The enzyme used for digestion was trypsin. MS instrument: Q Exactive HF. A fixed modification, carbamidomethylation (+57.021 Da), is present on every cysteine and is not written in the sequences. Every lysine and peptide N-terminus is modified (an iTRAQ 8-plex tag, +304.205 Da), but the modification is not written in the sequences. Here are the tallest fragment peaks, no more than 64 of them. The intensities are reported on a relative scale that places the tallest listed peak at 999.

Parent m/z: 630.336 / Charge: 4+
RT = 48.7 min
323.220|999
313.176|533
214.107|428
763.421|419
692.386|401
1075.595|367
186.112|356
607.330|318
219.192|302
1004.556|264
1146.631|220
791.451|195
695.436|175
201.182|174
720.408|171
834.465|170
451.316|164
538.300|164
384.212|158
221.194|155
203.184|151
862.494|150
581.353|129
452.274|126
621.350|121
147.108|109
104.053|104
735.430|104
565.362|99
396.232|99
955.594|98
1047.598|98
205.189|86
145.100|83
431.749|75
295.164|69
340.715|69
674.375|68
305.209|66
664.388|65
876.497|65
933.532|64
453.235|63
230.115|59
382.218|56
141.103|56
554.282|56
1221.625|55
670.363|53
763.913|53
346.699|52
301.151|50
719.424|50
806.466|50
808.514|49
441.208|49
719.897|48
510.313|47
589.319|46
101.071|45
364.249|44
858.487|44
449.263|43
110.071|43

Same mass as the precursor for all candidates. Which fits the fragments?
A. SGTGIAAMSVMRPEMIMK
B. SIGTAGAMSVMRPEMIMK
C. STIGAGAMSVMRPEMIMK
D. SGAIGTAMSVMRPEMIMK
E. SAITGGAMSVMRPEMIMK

The answer is A. Count the b and y ions that match: 10 for A, 7 for B, 7 for C, 8 for D and 7 for E.

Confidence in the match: 99%
Fragment ions:
| m/z | ion |
|---|---|
| 763.421 | y10^2 |
| 607.330 | b4 |
| 791.451 | b6 |
| 695.436 | y3 |
| 720.408 | b5 |
| 451.316 | y1 |
| 862.494 | b7 |
| 104.053 | M immonium |
| 305.209 | tag ion |
| 670.363 | y8^2 |
| 719.897 | y9^2 |
| 589.319 | b4-H2O |
| 364.249 | a1 |
| 449.263 | b2 |